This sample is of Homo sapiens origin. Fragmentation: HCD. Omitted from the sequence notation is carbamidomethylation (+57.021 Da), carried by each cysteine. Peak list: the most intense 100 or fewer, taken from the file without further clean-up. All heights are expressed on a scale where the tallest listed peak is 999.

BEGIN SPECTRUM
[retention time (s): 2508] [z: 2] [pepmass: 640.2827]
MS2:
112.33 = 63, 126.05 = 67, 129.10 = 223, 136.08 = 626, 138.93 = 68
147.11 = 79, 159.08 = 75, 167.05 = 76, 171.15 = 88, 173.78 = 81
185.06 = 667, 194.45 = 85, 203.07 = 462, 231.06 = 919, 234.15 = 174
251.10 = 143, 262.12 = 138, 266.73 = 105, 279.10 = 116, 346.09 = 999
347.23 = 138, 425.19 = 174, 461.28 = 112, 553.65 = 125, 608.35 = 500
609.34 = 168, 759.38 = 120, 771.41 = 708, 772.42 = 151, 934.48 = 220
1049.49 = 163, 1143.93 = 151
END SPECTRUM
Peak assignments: y1+ 147.11; y2+ 234.15; y3+ 347.23; y4+ 461.28; y5+ 608.35; y6+ 771.41; y7+ 934.48; y8+ 1049.49; b2+ 231.06; b3+ 346.09; y1-H2O+ 129.10; a2+ 203.07; int(DY-CO) 251.10; int(FN) 262.12; int(DY) 279.10; immonium Y 136.08; y5+ isotope 609.34; y6+ isotope 772.42
Likeliest peptide: DDDYYFNLSK
Estimated confidence: 99%
Mods: none | Molecular formula: C58H78N12O21 | Calculated monoisotopic mass: 1278.5404 Da | Error: +8.1 ppm | Bond coverage: 8 of 9 | Precursor neutral mass: 1278.551 Da